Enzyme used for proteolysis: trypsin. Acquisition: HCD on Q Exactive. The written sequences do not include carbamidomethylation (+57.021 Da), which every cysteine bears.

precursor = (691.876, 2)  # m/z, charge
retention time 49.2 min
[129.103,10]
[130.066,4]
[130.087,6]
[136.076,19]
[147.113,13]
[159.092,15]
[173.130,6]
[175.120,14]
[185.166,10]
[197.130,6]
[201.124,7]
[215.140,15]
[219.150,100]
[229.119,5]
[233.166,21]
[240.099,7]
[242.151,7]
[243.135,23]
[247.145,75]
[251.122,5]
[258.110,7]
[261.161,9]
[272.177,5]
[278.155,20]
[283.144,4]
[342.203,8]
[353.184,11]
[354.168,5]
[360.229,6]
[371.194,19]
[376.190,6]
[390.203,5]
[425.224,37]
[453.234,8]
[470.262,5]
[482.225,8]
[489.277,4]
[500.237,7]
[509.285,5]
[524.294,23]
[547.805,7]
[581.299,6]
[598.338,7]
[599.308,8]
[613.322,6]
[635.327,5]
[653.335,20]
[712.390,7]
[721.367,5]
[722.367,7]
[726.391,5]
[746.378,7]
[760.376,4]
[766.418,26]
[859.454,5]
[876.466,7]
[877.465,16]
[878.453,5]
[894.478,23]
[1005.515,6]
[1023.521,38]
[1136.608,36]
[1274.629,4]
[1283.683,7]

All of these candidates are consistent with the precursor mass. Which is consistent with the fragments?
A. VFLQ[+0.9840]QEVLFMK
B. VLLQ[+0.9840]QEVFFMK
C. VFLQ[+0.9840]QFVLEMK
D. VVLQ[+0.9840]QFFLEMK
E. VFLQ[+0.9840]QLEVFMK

The answer is E, VFLQ[+0.9840]QLEVFMK.

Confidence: 99%
Assignments: 129.10: y(1)-H2O; 130.09: y(1)-NH3; 147.11: y(1); 201.12: EV-CO internal; 215.14: LQ[+0.9840]-CO internal; 219.15: a(2); 229.12: EV internal; 233.17: FL-CO internal; 242.15: QL internal; 243.14: LQ[+0.9840] internal; 247.15: b(2); 258.11: Q[+0.9840]Q internal; 261.16: FL internal; 278.16: y(2); 342.20: LEV internal; 360.23: b(3); 371.19: LQ[+0.9840]Q internal; 376.19: EVF internal; 390.20: FLQ[+0.9840] internal; 425.22: y(3); 470.26: QLEV internal; 489.28: b(4); 500.24: Q[+0.9840]QLE internal; 524.29: y(4); 635.33: y(5)-H2O; 653.34: y(5); 766.42: y(6); 859.45: b(7); 876.47: y(7)-H2O; 894.48: y(7); 1005.52: y(8)-H2O; 1023.52: y(8); 1136.61: y(9); 1283.68: y(10)